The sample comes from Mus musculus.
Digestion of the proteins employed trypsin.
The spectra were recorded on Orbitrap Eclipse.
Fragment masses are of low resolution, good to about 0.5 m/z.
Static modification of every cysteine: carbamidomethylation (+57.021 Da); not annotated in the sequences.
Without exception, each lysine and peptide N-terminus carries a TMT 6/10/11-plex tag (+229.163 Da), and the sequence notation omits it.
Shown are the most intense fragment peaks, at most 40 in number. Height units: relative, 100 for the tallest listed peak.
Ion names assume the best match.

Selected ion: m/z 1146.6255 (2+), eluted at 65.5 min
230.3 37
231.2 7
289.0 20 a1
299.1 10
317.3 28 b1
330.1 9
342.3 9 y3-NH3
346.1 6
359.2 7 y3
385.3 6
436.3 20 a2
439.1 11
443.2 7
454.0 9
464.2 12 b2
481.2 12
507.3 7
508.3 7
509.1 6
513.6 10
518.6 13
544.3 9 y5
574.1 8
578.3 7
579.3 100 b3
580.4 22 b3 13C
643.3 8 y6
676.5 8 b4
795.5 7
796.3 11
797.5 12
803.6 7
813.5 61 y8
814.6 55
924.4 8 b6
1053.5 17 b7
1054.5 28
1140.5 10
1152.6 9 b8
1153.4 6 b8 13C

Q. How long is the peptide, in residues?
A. Residues: 19.

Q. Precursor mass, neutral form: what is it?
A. The calculation (m/z − 1.00728) × 2 returns 2291.236 Da.

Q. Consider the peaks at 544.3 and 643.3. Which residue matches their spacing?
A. A difference of 99.0 is observed; it matches valine (V), residue mass 99.1.

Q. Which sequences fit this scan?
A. {"SFDPFTEVIVDGIVANALR": "high"}

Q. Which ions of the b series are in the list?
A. b1, b2, b3, b4, b6, b7 and b8.

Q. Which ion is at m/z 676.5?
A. The signal at m/z 676.5 is annotated b4: the first 4 residues (SFDP), charge 1+.

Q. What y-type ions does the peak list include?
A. y3, y5, y6 and y8.

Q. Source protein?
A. 1-phosphatidylinositol 4,5-bisphosphate phosphodiesterase beta-3 (Plcb3, P51432), residues 712 to 730.